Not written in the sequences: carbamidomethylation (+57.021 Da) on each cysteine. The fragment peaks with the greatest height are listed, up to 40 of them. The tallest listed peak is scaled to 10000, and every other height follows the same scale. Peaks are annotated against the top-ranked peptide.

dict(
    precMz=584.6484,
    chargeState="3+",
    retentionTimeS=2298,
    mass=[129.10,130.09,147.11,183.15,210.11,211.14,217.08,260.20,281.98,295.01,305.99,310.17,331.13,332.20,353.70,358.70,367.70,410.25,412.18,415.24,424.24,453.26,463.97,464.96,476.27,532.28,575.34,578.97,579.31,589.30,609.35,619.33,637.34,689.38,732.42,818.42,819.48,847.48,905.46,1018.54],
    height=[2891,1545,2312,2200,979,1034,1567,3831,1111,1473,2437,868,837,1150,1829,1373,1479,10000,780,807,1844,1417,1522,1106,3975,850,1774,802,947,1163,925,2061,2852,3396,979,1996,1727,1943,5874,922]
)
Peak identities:
905.46,y8
476.27,y4
260.20,y2
689.38,y6
129.10,y1-H2O
637.34,b6
147.11,y1
183.15,int PL-CO
619.33,b6-H2O
818.42,y7
847.48,b8
424.24,b8^2+
575.34,y5
819.48,a8
217.08,int SE
130.09,y1-NH3
367.70,b7^2+
453.26,b4
358.70,b7-H2O^2+
589.30,b11^2+
211.14,int PL
579.31,precursor-NH3^3+ M+1
609.35,a6
1018.54,y9
310.17,b6-H2O^2+
532.28,b10^2+
331.13,int SEN
415.24,b8-H2O^2+
578.97,precursor-NH3^3+
Proposed peptides:
  [-17.0265]-QGKRPSPLSENVSELK | 99%
PTMs: cyclisation to pyroglutamate on the N-terminus | Calculated mass: 1750.9214 Da | Share of listed intensity explained: 70% | Source protein: Cell division cycle-associated protein 3 (CDCA3, Q99618) | Location: 217-232 | Taxon: Homo sapiens | Neutral mass: 1750.923 Da

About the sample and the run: Sample origin: Homo sapiens. enzyme=trypsin. Dissociation method: HCD.